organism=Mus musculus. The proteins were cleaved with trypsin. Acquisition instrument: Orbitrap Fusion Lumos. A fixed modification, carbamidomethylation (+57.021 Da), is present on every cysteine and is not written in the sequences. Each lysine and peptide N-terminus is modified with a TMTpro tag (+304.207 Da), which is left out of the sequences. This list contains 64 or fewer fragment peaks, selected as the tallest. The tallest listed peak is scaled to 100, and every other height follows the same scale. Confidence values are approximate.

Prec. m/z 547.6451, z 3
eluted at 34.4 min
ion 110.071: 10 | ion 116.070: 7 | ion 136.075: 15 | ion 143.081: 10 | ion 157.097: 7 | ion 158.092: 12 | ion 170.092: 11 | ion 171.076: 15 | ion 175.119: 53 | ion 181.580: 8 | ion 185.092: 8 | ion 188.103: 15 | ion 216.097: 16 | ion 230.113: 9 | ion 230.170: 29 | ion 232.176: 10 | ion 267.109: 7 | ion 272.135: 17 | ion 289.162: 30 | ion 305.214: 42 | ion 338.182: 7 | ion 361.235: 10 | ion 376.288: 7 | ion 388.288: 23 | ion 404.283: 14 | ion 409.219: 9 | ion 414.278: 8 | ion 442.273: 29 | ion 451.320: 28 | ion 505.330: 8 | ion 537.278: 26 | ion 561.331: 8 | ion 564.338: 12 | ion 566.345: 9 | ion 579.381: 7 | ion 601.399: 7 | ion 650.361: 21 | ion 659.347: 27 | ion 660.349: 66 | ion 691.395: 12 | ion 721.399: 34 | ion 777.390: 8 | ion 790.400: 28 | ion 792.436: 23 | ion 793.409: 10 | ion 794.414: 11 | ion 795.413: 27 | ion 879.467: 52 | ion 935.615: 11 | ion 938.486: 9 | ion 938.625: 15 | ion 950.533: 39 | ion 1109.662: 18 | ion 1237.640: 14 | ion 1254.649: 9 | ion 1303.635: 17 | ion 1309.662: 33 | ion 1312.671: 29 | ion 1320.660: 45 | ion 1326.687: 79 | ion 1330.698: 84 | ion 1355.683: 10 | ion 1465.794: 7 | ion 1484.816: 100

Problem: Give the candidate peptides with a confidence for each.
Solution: VTAN(deam)NDKNR
Confidence: firm

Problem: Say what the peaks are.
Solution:
y1	175.119
y2	289.162
y3^2	361.235
y5	950.533
y8	1237.640
b1	404.283
b2	505.330
b4	691.395
y1-17	158.092
y2-17	272.135
a1	376.288
tag ion	305.214

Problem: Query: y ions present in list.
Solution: y1, y2, y3, y5 and y8.